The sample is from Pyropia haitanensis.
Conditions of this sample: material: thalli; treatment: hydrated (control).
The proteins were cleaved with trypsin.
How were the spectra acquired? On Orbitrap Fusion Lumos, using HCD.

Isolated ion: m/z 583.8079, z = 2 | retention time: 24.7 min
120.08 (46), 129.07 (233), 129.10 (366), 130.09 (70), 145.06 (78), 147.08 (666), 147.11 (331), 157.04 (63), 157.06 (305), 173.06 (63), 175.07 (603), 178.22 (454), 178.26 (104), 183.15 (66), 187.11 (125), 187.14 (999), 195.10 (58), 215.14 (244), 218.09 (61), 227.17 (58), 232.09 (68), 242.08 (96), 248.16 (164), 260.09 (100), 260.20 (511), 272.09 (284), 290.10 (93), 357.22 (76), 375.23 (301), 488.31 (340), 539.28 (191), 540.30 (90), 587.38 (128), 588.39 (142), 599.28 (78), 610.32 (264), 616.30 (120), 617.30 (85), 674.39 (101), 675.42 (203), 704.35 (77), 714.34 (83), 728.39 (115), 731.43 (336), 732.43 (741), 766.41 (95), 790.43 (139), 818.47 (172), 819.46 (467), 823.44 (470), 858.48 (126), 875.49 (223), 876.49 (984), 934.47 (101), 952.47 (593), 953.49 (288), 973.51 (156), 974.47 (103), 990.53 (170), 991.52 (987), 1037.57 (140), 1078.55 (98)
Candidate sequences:
1. TLEGGVASGFTK - almost certain, 99%
Precursor mass error: +2.9 ppm | Backbone bonds with an ion: 7 of 11 | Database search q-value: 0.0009 | Source protein: Uncharacterized protein (I4F81_006535, A0ACC3C292) | Position in protein: 144-155 | Observed mass: 1165.601 Da
Identified fragments:
120.08 46 immonium F
129.07 233 unassigned
129.10 366 y1-H2O
130.09 70 y1-NH3
145.06 78 unassigned
147.08 666 unassigned
147.11 331 y1
157.04 63 unassigned
157.06 305 unassigned
173.06 63 unassigned
175.07 603 unassigned
178.22 454 unassigned
178.26 104 unassigned
183.15 66 unassigned
187.11 125 unassigned
187.14 999 a2
195.10 58 unassigned
215.14 244 b2
218.09 61 unassigned
227.17 58 unassigned
232.09 68 unassigned
242.08 96 unassigned
248.16 164 y2
260.09 100 unassigned
260.20 511 unassigned
272.09 284 unassigned
290.10 93 unassigned
357.22 76 unassigned
375.23 301 unassigned
488.31 340 unassigned
539.28 191 y5
540.30 90 unassigned
587.38 128 unassigned
588.39 142 unassigned
599.28 78 unassigned
610.32 264 y6
616.30 120 unassigned
617.30 85 unassigned
674.39 101 unassigned
675.42 203 unassigned
704.35 77 unassigned
714.34 83 unassigned
728.39 115 unassigned
731.43 336 unassigned
732.43 741 unassigned
766.41 95 y8
790.43 139 unassigned
818.47 172 unassigned
819.46 467 unassigned
823.44 470 y9
858.48 126 unassigned
875.49 223 unassigned
876.49 984 unassigned
934.47 101 y10-H2O
952.47 593 y10
953.49 288 unassigned
973.51 156 unassigned
974.47 103 unassigned
990.53 170 unassigned
991.52 987 unassigned
1037.57 140 unassigned
1078.55 98 unassigned
Further peaks fit a co-eluting peptide: SSDGSGSVLDIK, 2+, precursor 582.79. Ions: b2 175.07, y2 260.20, y4 488.31, y5 587.38, y7 731.43, y8 818.47, y9 875.49